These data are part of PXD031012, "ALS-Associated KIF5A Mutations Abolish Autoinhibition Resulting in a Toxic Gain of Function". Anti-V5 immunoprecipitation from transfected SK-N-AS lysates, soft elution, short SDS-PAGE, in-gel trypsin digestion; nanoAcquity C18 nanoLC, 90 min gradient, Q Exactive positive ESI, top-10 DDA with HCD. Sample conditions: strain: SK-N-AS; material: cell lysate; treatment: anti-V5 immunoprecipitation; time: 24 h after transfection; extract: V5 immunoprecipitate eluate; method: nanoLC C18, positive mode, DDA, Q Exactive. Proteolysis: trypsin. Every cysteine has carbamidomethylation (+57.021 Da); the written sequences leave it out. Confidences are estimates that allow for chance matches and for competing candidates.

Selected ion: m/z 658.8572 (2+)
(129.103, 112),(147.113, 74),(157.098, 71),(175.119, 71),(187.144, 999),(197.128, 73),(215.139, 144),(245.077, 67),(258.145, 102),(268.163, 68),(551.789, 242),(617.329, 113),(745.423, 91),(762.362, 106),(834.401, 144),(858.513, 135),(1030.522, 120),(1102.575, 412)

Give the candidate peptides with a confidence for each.
TIDELKDLNQK 99%

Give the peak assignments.
y1-H2O 129.103
y1 147.113
a2 187.144
b2-H2O 197.128
b2 215.139
internal DE 245.077
y2-NH3 258.145
y9++ 551.789
y5 617.329
y6 745.423
y7 858.513
y9 1102.575

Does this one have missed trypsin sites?
1; cleavage was missed after K6.

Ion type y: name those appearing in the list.
y1, y5, y6, y7 and y9.